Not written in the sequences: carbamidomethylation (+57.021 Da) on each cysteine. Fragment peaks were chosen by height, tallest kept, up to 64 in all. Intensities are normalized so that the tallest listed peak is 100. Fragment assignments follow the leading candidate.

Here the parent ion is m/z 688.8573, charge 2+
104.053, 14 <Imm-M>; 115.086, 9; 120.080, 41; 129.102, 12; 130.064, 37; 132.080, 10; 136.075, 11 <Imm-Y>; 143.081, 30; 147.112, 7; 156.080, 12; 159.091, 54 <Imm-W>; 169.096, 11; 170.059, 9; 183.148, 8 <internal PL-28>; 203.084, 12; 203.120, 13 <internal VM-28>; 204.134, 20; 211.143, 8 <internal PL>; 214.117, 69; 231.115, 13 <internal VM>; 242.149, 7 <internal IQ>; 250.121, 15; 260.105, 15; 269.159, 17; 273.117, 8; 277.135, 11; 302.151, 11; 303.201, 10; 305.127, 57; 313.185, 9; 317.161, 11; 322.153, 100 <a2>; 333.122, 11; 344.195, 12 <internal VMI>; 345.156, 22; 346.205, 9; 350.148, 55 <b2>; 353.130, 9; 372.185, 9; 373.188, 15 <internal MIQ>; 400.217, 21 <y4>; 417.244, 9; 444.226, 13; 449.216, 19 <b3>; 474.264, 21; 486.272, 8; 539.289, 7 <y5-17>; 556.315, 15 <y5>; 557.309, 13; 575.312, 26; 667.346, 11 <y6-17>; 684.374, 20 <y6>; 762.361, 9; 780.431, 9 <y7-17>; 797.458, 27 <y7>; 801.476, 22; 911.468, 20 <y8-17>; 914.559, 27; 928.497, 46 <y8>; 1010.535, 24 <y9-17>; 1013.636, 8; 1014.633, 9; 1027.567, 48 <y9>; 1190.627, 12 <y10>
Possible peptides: {"WYVMIQRPLGN": "99%"}
Modified residues: none
Theoretical neutral mass: 1375.7071 Da
Share of listed intensity explained: 47%
Backbone bonds with an ion: 7 of 10
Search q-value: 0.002
Protein match: Putative Nitrite oxidoreductase, cytochrome c containing membrane subunit (NITMOv2_3640, A0A0K2GHE3)
Precursor neutral mass: 1375.700 Da
Specificity: one end was not made by the enzyme
Order taken from the database: P8-N11

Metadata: Sample: Nitrospira moscoviensis. The protease used was trypsin. The spectra were recorded on Q Exactive.